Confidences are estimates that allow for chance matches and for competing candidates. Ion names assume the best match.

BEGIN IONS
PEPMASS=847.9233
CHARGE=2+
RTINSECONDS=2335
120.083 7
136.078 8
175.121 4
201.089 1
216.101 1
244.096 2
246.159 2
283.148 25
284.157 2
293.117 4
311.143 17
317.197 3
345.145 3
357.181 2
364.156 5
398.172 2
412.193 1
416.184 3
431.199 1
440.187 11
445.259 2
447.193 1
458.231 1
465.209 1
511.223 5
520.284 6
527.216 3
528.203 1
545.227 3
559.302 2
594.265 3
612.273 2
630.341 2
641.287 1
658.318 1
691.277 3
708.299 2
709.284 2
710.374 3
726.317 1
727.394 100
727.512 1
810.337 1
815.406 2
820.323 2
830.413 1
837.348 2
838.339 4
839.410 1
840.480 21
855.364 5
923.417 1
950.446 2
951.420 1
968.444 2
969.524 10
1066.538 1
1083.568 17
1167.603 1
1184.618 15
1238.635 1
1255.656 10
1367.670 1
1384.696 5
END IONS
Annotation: imm F 120.083 | imm Y 136.078 | y1 175.121 | internal EA 201.089 | internal TN 216.101 | internal NE 244.096 | y2 246.159 | a2 283.148 | internal YE 293.117 | b2 311.143 | y3 317.197 | internal TNE 345.145 | internal NEI 357.181 | internal YEA 364.156 | a3 412.193 | internal EATN 416.184 | b3 440.187 | y4 445.259 | internal TNEI 458.231 | b4 511.223 | y5 559.302 | b5-H2O 594.265 | b5 612.273 | y6 630.341 | y7-NH3 710.374 | b6 726.317 | y7 727.394 | b7-H2O 837.348 | b7-NH3 838.339 | parent-NH3++ 839.410 | y8 840.480 | b7 855.364 | b8-H2O 950.446 | b8-NH3 951.420 | b8 968.444 | y9 969.524 | y10-NH3 1066.538 | y10 1083.568 | y11 1184.618 | y12-NH3 1238.635 | y12 1255.656 | y13-NH3 1367.670 | y13 1384.696
Peptide call: FYEATNEIPANQAAR (0.99)
Modifications: none | Chemical formula: C74H111N21O25 | Theoretical neutral mass: 1693.8060 Da | Matched intensity: 89% | Bond coverage: 13 of 14 | Taxon: Carnobacterium maltaromaticum | Neutral mass: 1693.832 Da | Residues the ladder does not order: F1-Y2

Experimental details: The sample: material: bacterial cells; medium: meat simulation medium; time: exponential growth phase. Enzyme used for proteolysis: trypsin. Instrument: Q Exactive HF-X; fragmentation: HCD.